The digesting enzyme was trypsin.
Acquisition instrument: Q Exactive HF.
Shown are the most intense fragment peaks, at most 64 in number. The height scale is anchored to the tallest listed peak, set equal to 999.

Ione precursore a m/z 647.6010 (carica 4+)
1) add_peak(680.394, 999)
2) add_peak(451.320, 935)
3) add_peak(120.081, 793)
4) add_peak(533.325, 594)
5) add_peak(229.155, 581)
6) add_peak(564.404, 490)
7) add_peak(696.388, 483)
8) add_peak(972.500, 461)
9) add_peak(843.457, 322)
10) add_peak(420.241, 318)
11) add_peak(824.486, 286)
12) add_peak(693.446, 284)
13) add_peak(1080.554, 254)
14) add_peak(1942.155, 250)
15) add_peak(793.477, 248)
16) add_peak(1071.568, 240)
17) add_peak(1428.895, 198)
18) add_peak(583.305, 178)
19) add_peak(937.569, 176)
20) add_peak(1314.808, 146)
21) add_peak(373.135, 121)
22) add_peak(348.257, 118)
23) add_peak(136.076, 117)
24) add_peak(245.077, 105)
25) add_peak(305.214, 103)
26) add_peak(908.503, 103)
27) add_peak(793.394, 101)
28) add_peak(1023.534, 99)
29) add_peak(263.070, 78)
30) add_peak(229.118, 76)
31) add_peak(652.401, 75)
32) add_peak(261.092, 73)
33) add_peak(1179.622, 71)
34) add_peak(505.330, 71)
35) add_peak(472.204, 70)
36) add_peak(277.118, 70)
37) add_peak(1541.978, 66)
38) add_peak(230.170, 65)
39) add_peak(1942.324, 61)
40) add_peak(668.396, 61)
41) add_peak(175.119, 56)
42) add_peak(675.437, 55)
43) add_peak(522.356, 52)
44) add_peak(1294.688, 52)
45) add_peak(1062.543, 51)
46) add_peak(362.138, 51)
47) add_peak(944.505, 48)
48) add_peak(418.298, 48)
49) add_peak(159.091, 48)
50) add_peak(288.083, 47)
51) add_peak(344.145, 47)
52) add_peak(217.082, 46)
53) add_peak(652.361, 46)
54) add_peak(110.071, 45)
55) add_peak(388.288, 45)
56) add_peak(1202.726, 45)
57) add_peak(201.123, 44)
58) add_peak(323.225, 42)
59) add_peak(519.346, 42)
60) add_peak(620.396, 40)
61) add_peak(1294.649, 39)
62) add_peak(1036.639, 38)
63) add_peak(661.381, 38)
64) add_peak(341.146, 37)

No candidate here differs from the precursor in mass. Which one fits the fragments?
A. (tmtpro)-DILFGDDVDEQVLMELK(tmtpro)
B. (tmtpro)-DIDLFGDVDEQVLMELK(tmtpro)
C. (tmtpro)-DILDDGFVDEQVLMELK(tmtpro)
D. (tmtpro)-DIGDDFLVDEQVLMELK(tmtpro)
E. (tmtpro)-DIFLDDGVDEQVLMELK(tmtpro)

The answer is E. In terms of matched b and y ions, the counts are 12 for A, 12 for B, 11 for C, 11 for D and 15 for E.

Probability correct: 0.99
Fragment annotation:
120.081  Imm-F
201.123  LD-28 internal
217.082  DE-28 internal
229.118  LD internal
245.077  DE internal
261.092  ME internal
288.083  DDG internal
305.214  intact tag
344.145  LDD internal
373.135  DEQ internal
420.241  b1
451.320  y1
472.204  VDEQ internal
505.330  a2
533.325  b2
564.404  y2
652.401  a3
675.437  y3-18
680.394  b3
693.446  y3
793.477  b4
824.486  y4
908.503  b5
937.569  y5
1023.534  b6
1036.639  y6
1062.543  b7-18
1080.554  b7
1179.622  b8
1294.649  b9